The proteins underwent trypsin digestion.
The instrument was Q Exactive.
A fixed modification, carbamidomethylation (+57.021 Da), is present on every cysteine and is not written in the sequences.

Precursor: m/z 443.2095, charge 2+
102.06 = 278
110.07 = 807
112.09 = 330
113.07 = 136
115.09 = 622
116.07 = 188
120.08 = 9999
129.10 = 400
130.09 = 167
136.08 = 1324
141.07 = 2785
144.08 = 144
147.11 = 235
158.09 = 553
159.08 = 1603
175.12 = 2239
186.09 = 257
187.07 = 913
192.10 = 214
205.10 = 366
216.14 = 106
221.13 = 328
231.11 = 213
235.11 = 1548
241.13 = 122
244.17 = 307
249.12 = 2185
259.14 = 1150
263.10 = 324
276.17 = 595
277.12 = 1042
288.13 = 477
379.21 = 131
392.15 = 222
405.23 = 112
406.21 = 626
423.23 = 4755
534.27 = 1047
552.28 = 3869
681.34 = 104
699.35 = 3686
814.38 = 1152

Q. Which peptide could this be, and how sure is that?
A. ADFEFTR
P(correct): 99%
Not ruled out: nothing close

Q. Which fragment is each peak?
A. 102.06: immonium E, 112.09: immonium R-NH3, 120.08: immonium F, 158.09: y1-NH3, 159.08: a2, 175.12: y1, 187.07: b2, 221.13: internal FT-CO, 231.11: internal FT-H2O, 235.11: internal DF-CO, 249.12: internal FT, 259.14: y2-NH3, 263.10: internal DF, 276.17: y2, 277.12: internal FE, 392.15: internal DFE, 405.23: y3-H2O, 406.21: y3-NH3, 423.23: y3, 534.27: y4-H2O, 552.28: y4, 699.35: y5, 814.38: y6